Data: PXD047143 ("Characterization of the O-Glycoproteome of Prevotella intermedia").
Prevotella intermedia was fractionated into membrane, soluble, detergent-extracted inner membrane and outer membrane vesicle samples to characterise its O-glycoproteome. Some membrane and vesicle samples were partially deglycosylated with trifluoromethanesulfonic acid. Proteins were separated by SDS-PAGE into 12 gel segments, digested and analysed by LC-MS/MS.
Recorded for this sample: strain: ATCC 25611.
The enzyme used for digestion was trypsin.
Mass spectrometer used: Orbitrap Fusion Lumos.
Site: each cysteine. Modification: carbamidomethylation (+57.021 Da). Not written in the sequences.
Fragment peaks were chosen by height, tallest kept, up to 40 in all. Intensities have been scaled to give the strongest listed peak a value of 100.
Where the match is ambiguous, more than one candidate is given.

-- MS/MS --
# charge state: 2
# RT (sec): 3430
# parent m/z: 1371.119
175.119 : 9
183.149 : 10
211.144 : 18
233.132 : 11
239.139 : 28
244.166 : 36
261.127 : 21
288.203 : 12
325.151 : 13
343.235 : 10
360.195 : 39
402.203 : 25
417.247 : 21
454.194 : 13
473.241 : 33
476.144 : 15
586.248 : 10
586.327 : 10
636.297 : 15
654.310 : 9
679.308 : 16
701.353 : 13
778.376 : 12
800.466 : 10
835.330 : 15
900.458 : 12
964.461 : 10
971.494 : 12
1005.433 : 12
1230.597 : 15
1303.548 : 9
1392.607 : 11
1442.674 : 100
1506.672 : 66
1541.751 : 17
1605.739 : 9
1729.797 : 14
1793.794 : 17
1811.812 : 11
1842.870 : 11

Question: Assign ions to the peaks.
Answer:
* 175.119 = y1
* 288.203 = y2
* 417.247 = y3
* 679.308 = y5
* 778.376 = y6
* 964.461 = y7
* 1506.672 = y12
* 1605.739 = y13
* 1793.794 = y15
* 261.127 = b2
* 360.195 = b3
* 835.330 = b7
* 1005.433 = b9
* 900.458 = y7-CH4SO
* 971.494 = y8-CH4SO
* 1230.597 = y10-CH4SO
* 1442.674 = y12-CH4SO
* 1541.751 = y13-CH4SO
* 1729.797 = y15-CH4SO
* 233.132 = a2
* 476.144 = int(CAED)

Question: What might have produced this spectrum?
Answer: M(ox)LVCAEDLGMVPDCVAWVM(ox)DELR, probability 0.90

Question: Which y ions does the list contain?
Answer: y1, y2, y3, y5, y6, y7, y12, y13 and y15.